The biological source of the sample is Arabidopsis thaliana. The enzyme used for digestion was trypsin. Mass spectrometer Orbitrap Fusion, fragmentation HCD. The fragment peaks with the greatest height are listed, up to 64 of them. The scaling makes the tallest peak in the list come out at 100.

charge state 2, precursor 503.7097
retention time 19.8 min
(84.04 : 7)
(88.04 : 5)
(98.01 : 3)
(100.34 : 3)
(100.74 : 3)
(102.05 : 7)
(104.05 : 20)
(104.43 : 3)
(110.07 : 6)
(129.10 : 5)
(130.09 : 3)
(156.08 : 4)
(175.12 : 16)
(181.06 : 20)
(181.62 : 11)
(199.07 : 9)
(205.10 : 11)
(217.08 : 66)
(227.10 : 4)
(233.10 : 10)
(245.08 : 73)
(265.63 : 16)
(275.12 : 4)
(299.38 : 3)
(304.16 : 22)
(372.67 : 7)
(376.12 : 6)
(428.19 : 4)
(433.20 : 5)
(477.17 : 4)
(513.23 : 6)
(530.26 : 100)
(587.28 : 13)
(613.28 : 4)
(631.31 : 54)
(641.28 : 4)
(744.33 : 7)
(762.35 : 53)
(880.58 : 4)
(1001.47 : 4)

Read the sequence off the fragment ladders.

The precursor, m/z 503.7097 with charge state 2+, has neutral mass 1005.405 Da.

y series read C-terminus first; origin at water plus a proton (19.018):
y1 175.12: +156.10 = R
y2 304.16: +129.04 = E
y3 433.20: +129.04 = E
y4 530.26: +97.06 = P
y5 631.31: +101.05 = T
y6 762.35: +131.04 = M
Remainder from the last y ion to MH+: 244.06 = possibly D + E (order not shown)

b ions in order from the N-terminus, measured from a proton (1.007):
b2 245.08: +244.07 = possibly D + E, or M(+15.99) + P (order not shown)
b3 376.12: +131.04 = M
b4 477.17: +101.05 = T

Partial sequence: {244.07}MTPEER.

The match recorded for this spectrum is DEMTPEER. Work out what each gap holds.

- DE: calculated 244.070, observed 244.07
Peptide mass: 1005.407 Da (calculated).

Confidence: almost certain, 99%
Peak identities:
84.04 → immonium E-18
88.04 → a1
102.05 → immonium E
104.05 → immonium M
175.12 → y1
205.10 → int. MT-28
217.08 → a2
227.10 → int. PE
233.10 → int. MT
245.08 → b2
265.63 → y4^2
304.16 → y2
372.67 → y6-18^2
376.12 → b3
433.20 → y3
477.17 → b4
513.23 → y4-17
530.26 → y4
631.31 → y5
744.33 → y6-18
762.35 → y6